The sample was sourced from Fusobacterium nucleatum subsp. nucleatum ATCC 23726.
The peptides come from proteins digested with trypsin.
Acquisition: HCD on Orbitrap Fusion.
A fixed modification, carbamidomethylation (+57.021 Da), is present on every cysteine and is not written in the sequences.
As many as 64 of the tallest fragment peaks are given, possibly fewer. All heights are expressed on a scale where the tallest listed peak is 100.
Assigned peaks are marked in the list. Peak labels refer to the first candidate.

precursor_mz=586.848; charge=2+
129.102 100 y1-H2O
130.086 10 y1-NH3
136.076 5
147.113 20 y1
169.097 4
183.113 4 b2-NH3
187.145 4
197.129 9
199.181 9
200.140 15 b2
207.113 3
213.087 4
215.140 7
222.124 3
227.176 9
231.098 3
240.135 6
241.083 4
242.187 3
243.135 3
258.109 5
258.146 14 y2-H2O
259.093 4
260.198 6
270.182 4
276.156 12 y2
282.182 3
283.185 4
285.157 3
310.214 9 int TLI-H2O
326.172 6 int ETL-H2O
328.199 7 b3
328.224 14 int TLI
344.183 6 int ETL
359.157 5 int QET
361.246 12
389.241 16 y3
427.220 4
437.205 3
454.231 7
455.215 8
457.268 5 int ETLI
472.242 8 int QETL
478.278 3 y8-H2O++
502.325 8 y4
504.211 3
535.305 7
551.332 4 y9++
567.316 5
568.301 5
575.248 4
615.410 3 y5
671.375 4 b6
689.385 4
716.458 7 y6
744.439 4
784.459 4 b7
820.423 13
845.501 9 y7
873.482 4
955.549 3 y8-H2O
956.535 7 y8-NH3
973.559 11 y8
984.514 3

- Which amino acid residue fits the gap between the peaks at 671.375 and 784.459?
  The distance between the peaks is 113.084, which fits the residue mass of leucine or isoleucine (L/I), 113.084.

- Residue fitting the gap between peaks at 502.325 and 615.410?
  Gap: 113.085 | Match: leucine or isoleucine (L/I) | Residue mass: 113.084

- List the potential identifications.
  AKQETLIIEK - 99%

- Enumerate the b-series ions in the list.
  b2, b3, b6 and b7.

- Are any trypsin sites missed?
  1 missed, following K2.

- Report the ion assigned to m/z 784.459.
  The peak at m/z 784.459 is the ion b7, which here means the first 7 residues (AKQETLI), charge 1+.